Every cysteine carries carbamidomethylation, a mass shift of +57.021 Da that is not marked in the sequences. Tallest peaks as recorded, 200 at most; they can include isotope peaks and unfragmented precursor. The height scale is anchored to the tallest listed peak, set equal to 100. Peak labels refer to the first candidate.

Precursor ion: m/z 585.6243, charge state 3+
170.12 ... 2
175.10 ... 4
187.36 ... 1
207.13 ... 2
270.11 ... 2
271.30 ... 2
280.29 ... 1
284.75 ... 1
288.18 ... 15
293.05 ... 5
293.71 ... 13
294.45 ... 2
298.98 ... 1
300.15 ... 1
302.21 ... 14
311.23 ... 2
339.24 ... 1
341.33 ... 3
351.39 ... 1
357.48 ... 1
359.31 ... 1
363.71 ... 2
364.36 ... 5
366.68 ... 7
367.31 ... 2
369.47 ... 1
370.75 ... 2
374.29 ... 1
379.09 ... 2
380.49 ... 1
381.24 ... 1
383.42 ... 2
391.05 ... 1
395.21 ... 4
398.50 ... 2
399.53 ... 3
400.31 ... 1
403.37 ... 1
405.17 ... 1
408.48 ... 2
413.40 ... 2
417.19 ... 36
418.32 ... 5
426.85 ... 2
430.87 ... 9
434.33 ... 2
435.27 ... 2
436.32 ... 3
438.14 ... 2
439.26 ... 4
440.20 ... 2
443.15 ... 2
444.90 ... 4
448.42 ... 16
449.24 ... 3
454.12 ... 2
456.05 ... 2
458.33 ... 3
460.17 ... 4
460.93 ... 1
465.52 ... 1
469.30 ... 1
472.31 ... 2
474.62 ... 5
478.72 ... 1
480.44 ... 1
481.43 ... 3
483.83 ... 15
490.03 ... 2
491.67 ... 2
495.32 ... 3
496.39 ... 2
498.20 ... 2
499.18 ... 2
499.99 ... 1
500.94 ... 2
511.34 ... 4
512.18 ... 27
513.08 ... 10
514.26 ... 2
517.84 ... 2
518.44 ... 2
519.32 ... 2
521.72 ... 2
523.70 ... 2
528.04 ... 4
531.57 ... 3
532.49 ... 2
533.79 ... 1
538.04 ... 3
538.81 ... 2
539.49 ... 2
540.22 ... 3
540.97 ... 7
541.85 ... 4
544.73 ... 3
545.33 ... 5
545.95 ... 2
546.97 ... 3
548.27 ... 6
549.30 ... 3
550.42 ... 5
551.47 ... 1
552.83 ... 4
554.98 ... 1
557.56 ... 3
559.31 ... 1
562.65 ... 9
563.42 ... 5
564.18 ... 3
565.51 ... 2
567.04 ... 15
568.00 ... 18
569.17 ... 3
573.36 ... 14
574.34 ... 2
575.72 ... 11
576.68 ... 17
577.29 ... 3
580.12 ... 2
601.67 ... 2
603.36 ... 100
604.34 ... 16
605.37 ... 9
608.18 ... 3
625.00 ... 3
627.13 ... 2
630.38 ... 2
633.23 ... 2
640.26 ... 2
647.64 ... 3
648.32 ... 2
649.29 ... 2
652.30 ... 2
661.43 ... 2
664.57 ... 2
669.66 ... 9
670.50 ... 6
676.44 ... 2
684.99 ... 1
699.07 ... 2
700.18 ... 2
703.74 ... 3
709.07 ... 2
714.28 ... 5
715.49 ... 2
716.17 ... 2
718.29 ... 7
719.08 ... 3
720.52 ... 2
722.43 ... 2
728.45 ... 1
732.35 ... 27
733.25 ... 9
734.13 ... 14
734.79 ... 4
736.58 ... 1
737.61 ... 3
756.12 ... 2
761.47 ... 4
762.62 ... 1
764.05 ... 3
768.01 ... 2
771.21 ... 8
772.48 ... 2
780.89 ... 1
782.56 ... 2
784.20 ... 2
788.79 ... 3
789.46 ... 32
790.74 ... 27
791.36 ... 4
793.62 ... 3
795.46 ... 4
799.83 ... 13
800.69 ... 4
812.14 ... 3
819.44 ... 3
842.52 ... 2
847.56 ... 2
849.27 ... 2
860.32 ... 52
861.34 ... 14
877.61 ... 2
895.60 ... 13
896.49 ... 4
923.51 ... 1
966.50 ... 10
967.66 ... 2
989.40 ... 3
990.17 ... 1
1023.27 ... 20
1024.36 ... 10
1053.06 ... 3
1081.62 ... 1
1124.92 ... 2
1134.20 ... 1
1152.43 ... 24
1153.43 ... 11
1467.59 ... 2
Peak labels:
175.10 y1 +R
288.18 y2 +L
417.19 y3 +E
603.36 y4 +W
302.21 y4++
732.35 y5 +E
895.60 y6 +Y
448.42 y6++
966.50 y7 +A
483.83 y7++
575.72 y9++ +LA
771.21 y12++ +PFM(ox)
799.83 y13++ +G
458.33 b5
718.29 b7 +M(ox)L
789.46 b8 +A
860.32 b9 +A
430.87 b9++
1023.27 b10 +Y
512.18 b10++
1152.43 b11 +E
576.68 b11++
669.66 b12++ +W
734.13 b13++ +E
568.00 b11-H2O++
790.74 b14++ or y13-H2O++
418.32 y3 isotope
604.34 y4 isotope
733.25 y5 isotope
861.34 b9 isotope
896.49 y6 isotope
967.66 y7 isotope
1024.36 b10 isotope
1153.43 b11 isotope
Rank 1: GVGPFM(ox)LAAYEWELR (almost certain, 99%)
Chemical formula: C82H119N19O22S
Bonds covered: 12 of 14
Observed mass: 1753.851 Da

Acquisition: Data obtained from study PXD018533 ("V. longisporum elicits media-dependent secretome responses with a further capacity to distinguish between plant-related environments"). Origin (species): Verticillium longisporum. Sample conditions: strain: Vl43; material: culture supernatant (exoproteome); medium: simulated xylem medium; time: 4 days in test medium after 4 days pre-culture. Enzymatic digestion was performed using trypsin. Tandem mass spectra were obtained on LTQ Orbitrap Velos by means of CID fragmentation. Fragments were measured at unit resolution, so match them within 0.5 m/z.